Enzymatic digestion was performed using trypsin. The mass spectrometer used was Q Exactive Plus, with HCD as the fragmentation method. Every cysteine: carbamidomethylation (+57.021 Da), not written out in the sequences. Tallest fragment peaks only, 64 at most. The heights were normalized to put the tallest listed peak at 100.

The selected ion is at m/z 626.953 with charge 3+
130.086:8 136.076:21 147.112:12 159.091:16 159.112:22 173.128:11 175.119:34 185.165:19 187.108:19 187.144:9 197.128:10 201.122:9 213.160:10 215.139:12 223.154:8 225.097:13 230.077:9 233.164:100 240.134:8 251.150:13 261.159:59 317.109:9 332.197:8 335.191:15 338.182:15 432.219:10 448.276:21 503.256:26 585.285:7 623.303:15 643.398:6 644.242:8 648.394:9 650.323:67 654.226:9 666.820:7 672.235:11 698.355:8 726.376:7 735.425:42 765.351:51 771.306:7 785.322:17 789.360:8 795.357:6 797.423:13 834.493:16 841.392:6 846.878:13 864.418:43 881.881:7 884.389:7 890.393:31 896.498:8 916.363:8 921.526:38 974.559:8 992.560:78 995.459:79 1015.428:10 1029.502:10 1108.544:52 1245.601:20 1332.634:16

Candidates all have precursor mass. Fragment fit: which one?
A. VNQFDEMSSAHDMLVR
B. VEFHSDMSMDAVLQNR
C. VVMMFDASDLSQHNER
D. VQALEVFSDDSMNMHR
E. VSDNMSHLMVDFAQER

Choice E, VSDNMSHLMVDFAQER.

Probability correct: 99%
Ion assignments:
mz,ion
175.119,y1
432.219,y3
503.256,y4
650.323,y5
765.351,y6
864.418,y7
995.459,y8
1108.544,y9
1245.601,y10
623.303,y10 2+
1332.634,y11
666.820,y11 2+
789.360,y13 2+
846.878,y14 2+
890.393,y15 2+
187.108,b2
771.306,b7
884.389,b8
1015.428,b9
881.881,y15-NH3 2+
159.112,a2
223.154,int HL-CO
225.097,int SH
230.077,int DN
251.150,int HL
317.109,int SDN
338.182,int SHL